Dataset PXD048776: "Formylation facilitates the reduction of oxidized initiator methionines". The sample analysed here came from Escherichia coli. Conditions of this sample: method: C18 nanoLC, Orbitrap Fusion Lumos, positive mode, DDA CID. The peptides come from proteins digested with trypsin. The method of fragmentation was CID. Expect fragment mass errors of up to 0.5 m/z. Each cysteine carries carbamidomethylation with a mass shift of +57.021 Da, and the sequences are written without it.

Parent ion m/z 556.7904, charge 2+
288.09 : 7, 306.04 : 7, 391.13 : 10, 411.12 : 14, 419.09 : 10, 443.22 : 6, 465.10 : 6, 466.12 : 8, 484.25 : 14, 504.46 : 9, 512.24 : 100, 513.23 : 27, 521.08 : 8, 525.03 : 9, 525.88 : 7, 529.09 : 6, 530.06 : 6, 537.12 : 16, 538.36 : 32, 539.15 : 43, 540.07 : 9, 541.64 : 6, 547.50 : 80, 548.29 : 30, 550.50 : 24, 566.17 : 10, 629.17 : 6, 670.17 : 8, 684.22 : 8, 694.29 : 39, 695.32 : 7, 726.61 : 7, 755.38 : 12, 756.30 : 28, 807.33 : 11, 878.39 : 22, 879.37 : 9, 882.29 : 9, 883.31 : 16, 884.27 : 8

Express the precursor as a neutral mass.
1111.566 Da, found by subtracting 1.00728 from the m/z and multiplying the difference by 2.

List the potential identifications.
FSAIQTNGFK
Confidence: 0.99
Also possible: none

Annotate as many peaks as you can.
b3-H2O 288.09; b3 306.04; a4 391.13; b4 419.09; y4 465.10; b5-H2O 529.09; prec-H2O^2 547.50; y5 566.17; y6 694.29; y6 M+1 695.32; y7 807.33; y8 878.39; y8 M+1 879.37

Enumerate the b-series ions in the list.
b3 and b4.

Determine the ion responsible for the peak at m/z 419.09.
The signal at m/z 419.09 is annotated b4: the first 4 residues (FSAI), charge 1+.